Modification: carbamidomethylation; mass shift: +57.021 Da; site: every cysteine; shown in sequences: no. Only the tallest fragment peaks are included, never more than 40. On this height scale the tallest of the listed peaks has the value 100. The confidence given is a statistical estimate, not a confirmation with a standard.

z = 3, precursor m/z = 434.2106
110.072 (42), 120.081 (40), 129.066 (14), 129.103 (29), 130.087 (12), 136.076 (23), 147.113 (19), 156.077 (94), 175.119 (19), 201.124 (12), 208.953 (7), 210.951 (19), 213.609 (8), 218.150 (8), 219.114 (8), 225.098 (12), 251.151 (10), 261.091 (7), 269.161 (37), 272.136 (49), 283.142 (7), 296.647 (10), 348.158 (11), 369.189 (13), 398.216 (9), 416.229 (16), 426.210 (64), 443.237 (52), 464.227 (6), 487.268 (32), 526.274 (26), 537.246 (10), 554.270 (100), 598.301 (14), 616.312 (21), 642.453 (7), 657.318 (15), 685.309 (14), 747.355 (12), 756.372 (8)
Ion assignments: {"156.077": "y1 +H", "269.161": "y2 +L", "416.229": "y3 +F", "487.268": "y4 +A", "616.312": "y5 +E", "747.355": "y6 +M", "272.136": "b2 +RD", "369.189": "b3 +P", "426.210": "b4 +G", "213.609": "b4 2+", "554.270": "b5 +Q", "685.309": "b6 +M", "251.151": "y2-H2O", "598.301": "y5-H2O", "537.246": "b5-NH3", "398.216": "a4", "526.274": "a5", "657.318": "a6", "219.114": "internal AF", "261.091": "internal ME", "283.142": "internal PGQ", "348.158": "internal EAF", "110.072": "imm(H)", "120.081": "imm(F)"}
Shortlist:
1. RDPGQMEAFLH 0.99
Mods: none | Chemical formula: C56H85N17O17S | Precursor error: +5.3 ppm | Share of listed intensity explained: 72% | Neutral mass: 1299.610 Da | Order not fixed by the main ion series: R1-D2

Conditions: Biological source: Homo sapiens. Fragmentation = HCD.